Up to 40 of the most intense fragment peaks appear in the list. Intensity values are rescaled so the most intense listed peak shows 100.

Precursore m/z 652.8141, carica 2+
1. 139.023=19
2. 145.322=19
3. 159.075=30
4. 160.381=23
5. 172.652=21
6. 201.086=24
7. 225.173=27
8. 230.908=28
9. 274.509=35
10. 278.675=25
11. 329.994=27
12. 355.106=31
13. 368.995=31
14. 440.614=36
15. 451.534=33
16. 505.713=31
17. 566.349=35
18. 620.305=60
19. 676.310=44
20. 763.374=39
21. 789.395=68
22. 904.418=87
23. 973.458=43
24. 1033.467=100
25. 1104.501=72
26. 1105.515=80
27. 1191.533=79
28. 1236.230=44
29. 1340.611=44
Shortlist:
  ISAEDLDADLDK (confident)
PTMs: none
Calculated mass: 1303.6143 Da
Precursor mass error: -0.5 ppm
Intensity explained: 37%
Bond coverage: 6 of 11
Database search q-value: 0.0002
Observed mass: 1303.614 Da
Identified fragments: y(6) (676.310), y(7) (789.395), y(8) (904.418), y(9) (1033.467), y(10) (1104.501), y(11) (1191.533)

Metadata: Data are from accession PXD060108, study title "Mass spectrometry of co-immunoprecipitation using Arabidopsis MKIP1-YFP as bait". The sample was obtained from Arabidopsis thaliana. Soluble leaf proteins immunoprecipitated with anti-YFP µMACS beads; TCA precipitation, microwave trypsin digestion, optional Phoenix cleanup; nanoAcquity C18 90-min gradient, Q Exactive DDA top12 HCD; MaxQuant. Sample details: strain: Col-0; extract: anti-YFP co-immunoprecipitate. Digestion: trypsin. The instrument was Q Exactive. Peaks come from MaxQuant's processed lists, in which most multiply charged fragments are given as 1+.